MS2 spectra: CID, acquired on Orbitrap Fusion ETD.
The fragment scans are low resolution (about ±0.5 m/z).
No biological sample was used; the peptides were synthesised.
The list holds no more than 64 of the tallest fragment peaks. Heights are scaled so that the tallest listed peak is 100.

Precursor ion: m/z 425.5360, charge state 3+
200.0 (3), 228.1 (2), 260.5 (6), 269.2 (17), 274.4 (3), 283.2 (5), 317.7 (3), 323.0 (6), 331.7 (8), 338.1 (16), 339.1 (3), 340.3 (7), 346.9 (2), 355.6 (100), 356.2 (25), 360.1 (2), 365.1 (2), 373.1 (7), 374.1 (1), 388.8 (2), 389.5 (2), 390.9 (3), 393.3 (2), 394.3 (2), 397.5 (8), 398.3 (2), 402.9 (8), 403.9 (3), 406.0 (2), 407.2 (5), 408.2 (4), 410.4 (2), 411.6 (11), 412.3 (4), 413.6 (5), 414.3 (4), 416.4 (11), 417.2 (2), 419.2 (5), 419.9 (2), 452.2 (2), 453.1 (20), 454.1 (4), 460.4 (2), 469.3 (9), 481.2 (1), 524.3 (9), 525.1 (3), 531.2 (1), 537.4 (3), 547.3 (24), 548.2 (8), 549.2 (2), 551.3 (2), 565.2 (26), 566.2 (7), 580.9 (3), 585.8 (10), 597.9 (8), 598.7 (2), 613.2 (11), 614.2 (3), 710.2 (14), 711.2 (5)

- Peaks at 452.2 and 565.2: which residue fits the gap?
  The peaks are 113.0 apart, matching leucine or isoleucine (L/I) with residue mass 113.1.

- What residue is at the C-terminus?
  Arginine (R)

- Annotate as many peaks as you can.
  200.0	a2
228.1	b2
338.1	y2
355.6	y5++
411.6	b7++
452.2	b4
453.1	y3
454.1	y3 isotope
469.3	b8++
524.3	y8++
547.3	b5-H2O
548.2	b5-H2O isotope
565.2	b5
566.2	b5 isotope
613.2	y4
614.2	y4 isotope
710.2	y5
711.2	y5 isotope

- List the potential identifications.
  NIHSLPC(cam)DYR 99%

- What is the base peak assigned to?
  It is y5++ at m/z 355.6: the last 5 residues (PCDYR), charge 2+.